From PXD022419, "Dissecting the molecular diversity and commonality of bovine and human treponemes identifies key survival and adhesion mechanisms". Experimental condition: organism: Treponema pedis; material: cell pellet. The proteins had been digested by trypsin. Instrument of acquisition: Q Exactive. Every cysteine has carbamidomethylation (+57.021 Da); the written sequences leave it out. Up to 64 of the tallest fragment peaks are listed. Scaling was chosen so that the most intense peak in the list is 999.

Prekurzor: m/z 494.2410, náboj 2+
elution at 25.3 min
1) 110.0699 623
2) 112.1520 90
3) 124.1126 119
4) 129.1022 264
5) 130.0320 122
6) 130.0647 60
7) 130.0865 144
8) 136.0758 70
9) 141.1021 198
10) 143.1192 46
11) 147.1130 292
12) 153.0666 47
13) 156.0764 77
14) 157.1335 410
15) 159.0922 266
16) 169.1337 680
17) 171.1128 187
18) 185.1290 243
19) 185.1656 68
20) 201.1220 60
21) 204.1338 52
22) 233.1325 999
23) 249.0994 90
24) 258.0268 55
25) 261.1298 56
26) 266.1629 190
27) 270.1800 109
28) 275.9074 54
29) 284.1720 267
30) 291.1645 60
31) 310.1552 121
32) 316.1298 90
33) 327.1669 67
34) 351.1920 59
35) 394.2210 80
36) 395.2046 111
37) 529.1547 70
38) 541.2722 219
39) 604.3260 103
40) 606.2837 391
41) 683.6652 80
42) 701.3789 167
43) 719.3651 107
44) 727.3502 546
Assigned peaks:
imm. H	110.07
y1-18	129.10
y1-17	130.09
y1	147.11
imm. W	159.09
a2	233.13
b2	261.13
y2-18	266.16
y2	284.17
internal-WE	316.13
y3-18	394.22
y3-17	395.20
y4	541.27
y5	727.35
Ranked matches: {"M[Oxidation]IWEQHK": "high"}
Mods: oxidation on M1
Calculated monoisotopic mass: 986.4644 Da
Precursor mass error: +3.1 ppm
Bond coverage: 4 of 6
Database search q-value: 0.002
Protein: glutamate formimidoyltransferase (TPE_0827, S5ZYW3)
Order not fixed by the main ion series: M1-I2, E4-Q5